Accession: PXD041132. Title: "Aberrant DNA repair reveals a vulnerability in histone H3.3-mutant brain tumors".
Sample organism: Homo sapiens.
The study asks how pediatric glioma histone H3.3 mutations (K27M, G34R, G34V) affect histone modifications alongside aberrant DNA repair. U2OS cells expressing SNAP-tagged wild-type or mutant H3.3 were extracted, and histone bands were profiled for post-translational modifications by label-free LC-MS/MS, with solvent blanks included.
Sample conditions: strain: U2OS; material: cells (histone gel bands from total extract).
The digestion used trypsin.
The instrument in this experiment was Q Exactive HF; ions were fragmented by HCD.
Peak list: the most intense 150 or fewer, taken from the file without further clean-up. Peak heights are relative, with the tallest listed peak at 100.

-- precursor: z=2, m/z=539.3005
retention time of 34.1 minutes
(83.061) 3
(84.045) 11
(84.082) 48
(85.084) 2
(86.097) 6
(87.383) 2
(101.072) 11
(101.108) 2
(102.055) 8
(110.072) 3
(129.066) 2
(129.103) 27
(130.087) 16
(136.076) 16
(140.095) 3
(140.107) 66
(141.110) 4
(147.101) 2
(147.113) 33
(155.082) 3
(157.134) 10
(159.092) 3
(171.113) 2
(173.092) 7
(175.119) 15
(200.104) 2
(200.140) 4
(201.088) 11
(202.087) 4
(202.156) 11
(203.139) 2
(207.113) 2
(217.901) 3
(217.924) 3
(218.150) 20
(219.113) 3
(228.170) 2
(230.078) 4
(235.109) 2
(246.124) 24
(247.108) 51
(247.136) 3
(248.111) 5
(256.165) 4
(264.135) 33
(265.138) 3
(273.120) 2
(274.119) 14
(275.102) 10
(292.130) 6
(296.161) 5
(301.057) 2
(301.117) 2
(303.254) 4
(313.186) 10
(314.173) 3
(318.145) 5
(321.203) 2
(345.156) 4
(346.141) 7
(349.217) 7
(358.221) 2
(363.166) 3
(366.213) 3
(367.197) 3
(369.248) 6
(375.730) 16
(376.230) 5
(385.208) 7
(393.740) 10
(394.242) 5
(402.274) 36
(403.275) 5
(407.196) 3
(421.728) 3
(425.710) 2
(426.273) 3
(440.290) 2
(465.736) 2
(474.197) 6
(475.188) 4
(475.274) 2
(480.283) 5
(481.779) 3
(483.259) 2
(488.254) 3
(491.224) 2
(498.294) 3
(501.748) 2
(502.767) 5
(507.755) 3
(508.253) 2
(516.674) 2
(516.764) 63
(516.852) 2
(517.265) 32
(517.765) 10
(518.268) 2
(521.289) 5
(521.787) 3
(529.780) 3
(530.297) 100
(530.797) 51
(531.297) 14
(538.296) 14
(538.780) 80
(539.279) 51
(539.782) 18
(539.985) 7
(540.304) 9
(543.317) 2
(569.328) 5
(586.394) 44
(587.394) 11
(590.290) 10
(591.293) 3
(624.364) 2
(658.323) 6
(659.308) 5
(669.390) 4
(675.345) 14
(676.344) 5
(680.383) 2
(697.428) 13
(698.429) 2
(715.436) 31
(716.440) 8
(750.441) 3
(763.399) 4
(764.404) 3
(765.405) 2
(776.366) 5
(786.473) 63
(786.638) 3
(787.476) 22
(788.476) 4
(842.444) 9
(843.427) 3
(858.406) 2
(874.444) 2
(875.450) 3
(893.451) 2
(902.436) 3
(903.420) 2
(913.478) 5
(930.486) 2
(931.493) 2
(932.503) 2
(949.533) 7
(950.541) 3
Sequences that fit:
  QYAEK[Propionyl]K[Propionyl]AK [probable, 90%]
Chemical formula: C49H80N12O15 | Calculated mass: 1076.5866 Da | Share of listed intensity explained: 54% | Bond coverage: 7 of 7 | Source protein: Elongation factor 1-delta (EEF1D, P29692) | Location: 181-188 | Measured neutral mass: 1076.586 Da
Ion assignments:
147.113 y_1+
218.150 y_2+
402.274 y_3+
586.394 y_4+
715.436 y_5+
358.221 y_5++
786.473 y_6+
393.740 y_6++
949.533 y_7+
475.274 y_7++
292.130 b_2+
363.166 b_3+
931.493 b_7+
129.103 y_1-H2O+
130.087 y_1-NH3+
200.140 y_2-H2O+
697.428 y_5-H2O+
349.217 y_5-H2O++
274.119 b_2-H2O+
275.102 b_2-NH3+
345.156 b_3-H2O+
346.141 b_3-NH3+
474.197 b_4-H2O+
475.188 b_4-NH3+
658.323 b_5-H2O+
659.308 b_5-NH3+
842.444 b_6-H2O+
843.427 b_6-NH3+
421.728 b_6-H2O++
913.478 b_7-H2O+
101.072 a_1+
264.135 a_2+
530.297 precursor-H2O++
173.092 internal AE-CO
201.088 internal AE
207.113 internal YA-CO
228.170 internal K[Propionyl]A-CO
235.109 internal YA
256.165 internal K[Propionyl]A
296.161 internal EK[Propionyl]-H2O
314.173 internal EK[Propionyl]
367.197 internal AEK[Propionyl]-H2O
369.248 internal K[Propionyl]K[Propionyl]
385.208 internal AEK[Propionyl]
440.290 internal K[Propionyl]K[Propionyl]A
480.283 internal EK[Propionyl]K[Propionyl]-H2O
498.294 internal EK[Propionyl]K[Propionyl]
569.328 internal AEK[Propionyl]K[Propionyl]
84.045 immonium E-H2O
84.082 immonium K-NH3
101.108 immonium K
102.055 immonium E
136.076 immonium Y
85.084 immonium K-NH3 isotope
265.138 a_2+ isotope
394.242 y_6++ isotope
403.275 y_3+ isotope
530.797 precursor-H2O++ isotope
531.297 precursor-H2O++ 2nd isotope
587.394 y_4+ isotope
698.429 y_5-H2O+ isotope
716.440 y_5+ isotope
787.476 y_6+ isotope
788.476 y_6+ 2nd isotope
932.503 b_7+ isotope
950.541 y_7+ isotope